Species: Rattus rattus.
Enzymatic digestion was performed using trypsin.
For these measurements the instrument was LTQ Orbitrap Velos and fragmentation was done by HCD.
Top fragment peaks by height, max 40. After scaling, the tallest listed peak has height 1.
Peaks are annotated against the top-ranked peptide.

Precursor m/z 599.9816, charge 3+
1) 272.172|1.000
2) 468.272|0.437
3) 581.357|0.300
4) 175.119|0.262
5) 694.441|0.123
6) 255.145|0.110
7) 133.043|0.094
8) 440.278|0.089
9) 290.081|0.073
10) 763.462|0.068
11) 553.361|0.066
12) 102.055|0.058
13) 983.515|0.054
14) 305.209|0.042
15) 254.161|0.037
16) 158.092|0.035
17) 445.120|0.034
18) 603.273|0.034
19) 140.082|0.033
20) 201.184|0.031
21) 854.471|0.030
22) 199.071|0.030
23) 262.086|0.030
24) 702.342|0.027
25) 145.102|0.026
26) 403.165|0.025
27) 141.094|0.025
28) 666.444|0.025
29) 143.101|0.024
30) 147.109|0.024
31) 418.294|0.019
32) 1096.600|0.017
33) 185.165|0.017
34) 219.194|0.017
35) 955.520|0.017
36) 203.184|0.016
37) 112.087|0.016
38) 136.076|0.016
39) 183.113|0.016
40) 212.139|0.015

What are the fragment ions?
102.055 Imm-E | 112.087 Imm-R-NH3 | 133.043 Imm-C(cam) | 136.076 Imm-Y | 158.092 y1-NH3 | 175.119 y1 | 254.161 y2-H2O | 255.145 y2-NH3 | 262.086 int C[Carbamidomethyl]E-CO | 272.172 y2 | 290.081 int C[Carbamidomethyl]E | 305.209 cleaved tag | 403.165 int LC[Carbamidomethyl]E | 440.278 a1 | 468.272 b1 | 553.361 a2 | 581.357 b2 | 603.273 y5 | 666.444 a3 | 694.441 b3 | 702.342 y6 | 854.471 b4 | 955.520 a5 | 983.515 b5 | 1096.600 b6

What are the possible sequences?
[iTRAQ8plex]-YLLC[Carbamidomethyl]ELVSEDPR
Probability: 99%

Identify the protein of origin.
Ribonuclease P/MRP protein subunit POP5 (Pop5, A6J1W1, Rattus norvegicus), residues 8 to 19.

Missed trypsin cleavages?
There are none.